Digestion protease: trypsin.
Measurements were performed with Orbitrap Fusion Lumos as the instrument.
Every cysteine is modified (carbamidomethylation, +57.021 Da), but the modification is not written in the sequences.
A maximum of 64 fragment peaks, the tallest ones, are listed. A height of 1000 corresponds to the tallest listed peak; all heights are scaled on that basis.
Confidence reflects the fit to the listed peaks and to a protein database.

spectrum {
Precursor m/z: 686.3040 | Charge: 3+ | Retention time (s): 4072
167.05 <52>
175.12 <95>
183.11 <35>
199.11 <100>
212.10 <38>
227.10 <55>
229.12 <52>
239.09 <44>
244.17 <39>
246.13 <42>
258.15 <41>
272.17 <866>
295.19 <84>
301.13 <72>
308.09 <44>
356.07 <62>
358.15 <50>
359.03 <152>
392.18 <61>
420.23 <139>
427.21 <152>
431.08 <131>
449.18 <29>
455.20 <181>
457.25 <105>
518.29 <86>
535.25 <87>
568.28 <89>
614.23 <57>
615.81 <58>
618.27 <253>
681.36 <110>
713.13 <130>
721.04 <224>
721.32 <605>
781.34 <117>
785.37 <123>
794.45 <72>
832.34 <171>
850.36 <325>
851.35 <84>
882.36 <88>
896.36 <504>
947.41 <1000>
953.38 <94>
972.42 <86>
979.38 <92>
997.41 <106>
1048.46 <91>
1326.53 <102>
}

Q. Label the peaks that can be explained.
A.
- y3, 420.23
- y4, 535.25
- y6, 721.32
- y7, 850.36
- y8, 947.41
- y9, 1048.46
- y11, 1326.53
- y16^2+, 972.42
- b5, 568.28
- y7-H2O, 832.34
- internal-GYH, 358.15
- internal-PGYH, 455.20
- internal-PGYHY, 618.27

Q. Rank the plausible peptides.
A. IPGYHYYDTPEGEDCLK
P(correct): 99%